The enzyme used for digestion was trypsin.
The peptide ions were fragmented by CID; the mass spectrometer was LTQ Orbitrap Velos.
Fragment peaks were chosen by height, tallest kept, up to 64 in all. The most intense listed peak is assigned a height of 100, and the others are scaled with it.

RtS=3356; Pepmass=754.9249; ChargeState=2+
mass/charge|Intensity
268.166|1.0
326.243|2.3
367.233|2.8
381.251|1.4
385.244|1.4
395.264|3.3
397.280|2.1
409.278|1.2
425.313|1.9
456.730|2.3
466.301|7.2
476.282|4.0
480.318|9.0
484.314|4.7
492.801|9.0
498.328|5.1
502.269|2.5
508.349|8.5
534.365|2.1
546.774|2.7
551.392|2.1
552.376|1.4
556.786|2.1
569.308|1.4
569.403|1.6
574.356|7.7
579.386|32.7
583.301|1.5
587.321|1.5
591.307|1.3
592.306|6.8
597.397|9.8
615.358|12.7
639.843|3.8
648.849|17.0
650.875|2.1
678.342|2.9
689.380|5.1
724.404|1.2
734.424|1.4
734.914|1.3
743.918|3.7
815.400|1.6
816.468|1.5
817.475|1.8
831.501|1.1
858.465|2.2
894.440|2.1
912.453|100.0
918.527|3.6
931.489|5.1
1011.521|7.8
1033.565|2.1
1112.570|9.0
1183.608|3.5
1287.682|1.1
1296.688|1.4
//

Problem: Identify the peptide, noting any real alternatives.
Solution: VILATVPHSDTISR (confidence 0.99)

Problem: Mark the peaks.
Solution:
mz,ion
912.453,y8
579.386,b6-H2O
648.849,y12²⁺
597.397,b6
480.318,b5-H2O
1112.570,y10
1011.521,y9
592.306,y11²⁺
498.328,b5
476.282,y4
639.843,y12-H2O²⁺
1183.608,y11
678.342,y6
326.243,b3
456.730,y8²⁺
1033.565,b10
894.440,y8-H2O
397.280,b4
556.786,y10²⁺
815.400,y7
569.403,a6
583.301,y11-H2O²⁺
385.244,internal-LATV
1296.688,y12
591.307,y5
831.501,b8